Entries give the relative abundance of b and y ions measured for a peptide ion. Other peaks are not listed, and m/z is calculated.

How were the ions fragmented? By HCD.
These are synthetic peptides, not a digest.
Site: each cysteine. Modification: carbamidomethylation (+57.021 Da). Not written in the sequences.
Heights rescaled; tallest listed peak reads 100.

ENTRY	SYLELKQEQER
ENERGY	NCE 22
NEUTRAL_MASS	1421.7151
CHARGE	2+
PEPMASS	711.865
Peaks
175.119|21 y1
251.103|38 b2
304.162|7 y2
364.187|26 b3
432.220|20 y3
465.754|14 y7++
493.229|46 b4
530.275|34 y8++
561.263|25 y4
586.817|84 y9++
606.313|35 b5
668.349|9 y10++
689.321|100 y5
734.408|7 b6
817.416|71 y6
862.467|12 b7
930.500|47 y7
991.509|10 b8
1059.543|24 y8
1172.627|10 y9
1248.611|9 b10

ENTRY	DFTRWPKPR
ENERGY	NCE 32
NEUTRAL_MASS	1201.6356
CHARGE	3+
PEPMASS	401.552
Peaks
136.589|1 y2++
175.119|22 y1
249.163|6 y4++
260.629|1 b4++
263.103|4 b2
272.172|52 y2
342.203|3 y5++
353.669|1 b5++
364.150|1 b3
400.267|11 y3
420.254|10 y6++
470.777|100 y7++
497.319|35 y4
520.251|19 b4
544.312|18 y8++
683.399|10 y5
706.331|4 b5

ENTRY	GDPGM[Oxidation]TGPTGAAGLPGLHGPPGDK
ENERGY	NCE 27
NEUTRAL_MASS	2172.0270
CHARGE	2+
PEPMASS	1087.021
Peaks
416.214|1 y4
474.165|2 b5
513.267|7 y5
570.288|10 y6
575.213|3 b6
632.234|2 b7
707.347|4 y7
771.407|1 y17++
799.918|3 y18++
830.335|2 b9
850.442|5 y19++
927.944|4 b21++
958.393|1 b11
974.505|20 y10
1000.997|100 y22++
1013.968|5 b23++
1029.431|3 b12
1144.611|7 y12
1199.536|5 b14
1215.648|6 y13
1286.685|3 y14
1343.707|3 y15
1541.807|6 y17
1598.828|4 y18
1603.753|3 b18
1660.775|2 b19
1699.876|2 y19

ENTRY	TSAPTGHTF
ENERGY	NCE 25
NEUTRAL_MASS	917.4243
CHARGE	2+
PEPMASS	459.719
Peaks
166.086|17 y1
189.087|26 b2
260.124|7 b3
267.134|3 y2
330.161|52 y6++
357.177|2 b4
365.680|31 y7++
409.196|2 y8++
461.214|4 y4
562.262|10 y5
659.315|100 y6
730.352|44 y7
817.384|10 y8

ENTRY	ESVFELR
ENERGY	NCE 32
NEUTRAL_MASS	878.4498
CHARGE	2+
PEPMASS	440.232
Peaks
175.119|16 y1
217.082|6 b2
282.661|7 y4++
288.203|50 y2
316.150|1 b3
332.195|1 y5++
417.246|48 y3
463.219|1 b4
564.314|100 y4
663.382|22 y5
750.414|9 y6

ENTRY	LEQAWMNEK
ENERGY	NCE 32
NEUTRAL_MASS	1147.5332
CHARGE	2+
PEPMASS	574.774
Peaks
147.113|20 y1
243.134|82 b2
276.155|17 y2
354.163|10 y5++
371.193|29 b3
389.681|1 y6++
390.198|77 y3
442.230|10 b4
453.711|2 y7++
518.232|1 y8++
521.239|100 y4
628.309|2 b5
707.318|94 y5
759.349|1 b6
778.355|92 y6
906.414|67 y7
1035.456|27 y8

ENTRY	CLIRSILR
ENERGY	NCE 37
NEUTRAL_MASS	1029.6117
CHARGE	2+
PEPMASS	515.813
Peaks
175.119|100 y1
272.157|2 b4++
274.122|41 b2
288.203|9 y2
315.673|10 b5++
322.714|2 y5++
372.215|2 b6++
379.256|4 y6++
387.206|7 b3
401.287|6 y3
435.798|3 y7++
488.319|32 y4
543.307|9 b4
630.339|16 b5
644.420|1 y5
743.423|32 b6
856.507|32 b7

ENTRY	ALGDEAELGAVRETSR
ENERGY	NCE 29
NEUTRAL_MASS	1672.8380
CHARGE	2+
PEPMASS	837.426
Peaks
175.119|12 y1
185.128|4 b2
242.150|2 b3
262.151|2 y2
363.199|13 y3
438.238|2 y8++
486.219|2 b5
492.241|5 y4
494.780|27 y9++
557.257|4 b6
559.302|2 y10++
594.820|30 y11++
659.341|100 y12++
686.299|7 b7
716.855|7 y13++
745.366|10 y14++
799.383|3 b8
801.908|4 y15++
875.469|2 y8
988.553|4 y9
1182.611|2 b12
1188.633|2 y11
1311.654|8 b13
1499.734|5 b15

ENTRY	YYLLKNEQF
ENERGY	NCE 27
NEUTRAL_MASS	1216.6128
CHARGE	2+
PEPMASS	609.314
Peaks
166.086|23 y1
294.145|6 y2
327.134|91 b2
423.187|1 y3
440.218|28 b3
446.250|2 y7++
462.745|3 b7++
526.774|3 b8++
527.782|1 y8++
537.230|4 y4
553.302|4 b4
665.325|37 y5
681.397|1 b5
778.409|57 y6
795.440|3 b6
891.493|100 y7
924.483|15 b7
1052.541|13 b8
1054.557|16 y8

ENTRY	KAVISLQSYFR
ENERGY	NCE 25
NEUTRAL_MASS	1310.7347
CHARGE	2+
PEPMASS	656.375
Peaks
175.119|8 y1
200.139|19 b2
299.208|32 b3
322.187|5 y2
412.292|41 b4
485.251|4 y3
499.324|10 b5
507.274|2 y8++
556.809|2 y9++
572.283|18 y4
612.408|14 b6
700.341|29 y5
740.466|10 b7
813.425|27 y6
827.499|1 b8
900.457|100 y7
990.562|3 b9
1013.541|71 y8
1112.610|52 y9
1137.630|4 b10
1183.647|48 y10

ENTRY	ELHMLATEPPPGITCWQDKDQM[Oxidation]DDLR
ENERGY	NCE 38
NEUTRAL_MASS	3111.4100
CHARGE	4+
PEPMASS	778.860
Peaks
175.119|21 y1
243.134|3 b2
288.203|100 y2
380.193|68 b3
403.230|17 y3
511.233|36 b4
518.257|6 y4
518.740|3 y8++
624.317|29 b5
640.283|2 y10++
665.292|12 y5
665.296|12 y16+++
695.354|22 b6
697.647|14 y17+++
729.998|3 y18+++
733.322|4 y11++
793.351|6 y6
796.402|10 b7
813.338|3 y12++
863.862|5 y13++
925.445|14 b8
948.914|5 y15++
957.435|3 y24+++
997.441|13 y16++
1036.473|4 y8
1045.967|5 y17++
1151.500|5 y9
1465.638|3 y11

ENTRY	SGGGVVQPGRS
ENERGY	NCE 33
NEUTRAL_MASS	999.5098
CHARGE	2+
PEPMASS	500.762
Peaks
106.050|2 y1
145.061|10 b2
202.082|7 b3
259.104|27 b4
319.172|3 y3
358.172|29 b5
416.225|79 y4
457.241|9 b6
457.246|9 y10++
544.284|43 y5
585.299|3 b7
643.352|100 y6
742.421|8 y7
799.442|8 y8
856.464|10 y9

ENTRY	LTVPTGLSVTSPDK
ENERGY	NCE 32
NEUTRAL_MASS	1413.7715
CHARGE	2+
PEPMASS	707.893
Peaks
147.113|5 y1
215.139|29 b2
262.140|2 y2
314.207|1 b3
359.193|18 y3
411.260|1 b4
423.732|1 y8++
446.225|11 y4
452.243|1 y9++
502.767|1 y10++
547.272|16 y5
551.293|89 y11++
569.329|1 b6
600.827|14 y12++
646.341|8 y6
733.373|22 y7
846.457|5 y8
903.478|28 y9
1004.526|25 y10
1101.579|100 y11
1200.647|7 y12
1301.695|2 y13

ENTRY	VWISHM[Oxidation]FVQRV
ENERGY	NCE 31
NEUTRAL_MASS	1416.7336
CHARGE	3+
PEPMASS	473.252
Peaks
118.086|1 y1
274.187|14 y2
286.155|46 b2
398.213|2 y6++
402.246|32 y3
466.742|85 y7++
501.314|32 y4
508.755|4 b8++
510.258|100 y8++
566.800|87 y9++
648.383|74 y5
659.840|55 y10++
795.418|57 y6
917.434|2 b7
932.477|9 y7
1019.509|29 y8